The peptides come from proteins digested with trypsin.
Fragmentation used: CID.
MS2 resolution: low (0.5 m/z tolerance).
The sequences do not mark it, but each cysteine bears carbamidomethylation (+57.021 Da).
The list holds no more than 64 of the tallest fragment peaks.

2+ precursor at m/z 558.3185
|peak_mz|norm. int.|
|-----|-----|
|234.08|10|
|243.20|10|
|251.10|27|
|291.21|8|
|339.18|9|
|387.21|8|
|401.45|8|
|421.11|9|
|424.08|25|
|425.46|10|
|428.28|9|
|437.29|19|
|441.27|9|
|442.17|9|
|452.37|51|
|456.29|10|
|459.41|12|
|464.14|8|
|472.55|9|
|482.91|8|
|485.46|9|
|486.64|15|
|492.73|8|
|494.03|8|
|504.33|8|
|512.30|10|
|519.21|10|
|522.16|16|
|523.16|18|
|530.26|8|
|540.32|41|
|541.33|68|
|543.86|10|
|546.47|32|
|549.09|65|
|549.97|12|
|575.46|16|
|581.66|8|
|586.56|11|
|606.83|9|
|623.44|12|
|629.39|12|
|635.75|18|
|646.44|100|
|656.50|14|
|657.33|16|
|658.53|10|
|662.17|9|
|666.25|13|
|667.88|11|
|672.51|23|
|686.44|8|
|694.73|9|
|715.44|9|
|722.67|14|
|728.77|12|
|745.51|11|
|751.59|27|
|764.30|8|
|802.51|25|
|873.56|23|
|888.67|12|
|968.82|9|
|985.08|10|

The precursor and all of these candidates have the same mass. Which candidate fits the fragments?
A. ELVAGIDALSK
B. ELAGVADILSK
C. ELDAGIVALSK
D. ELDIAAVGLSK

B = ELAGVADILSK.

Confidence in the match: almost certain
Peaks accounted for:
- y6, 646.44
- b6, 541.33
- precursor-H2O++, 549.09
- b5-H2O, 452.37
- y8, 802.51
- y9, 873.56
- y9++, 437.29
- y5, 575.46
- b7, 656.50
- y6-NH3, 629.39
- y7, 745.51
- b2, 243.20
- y2, 234.08
- y10++, 494.03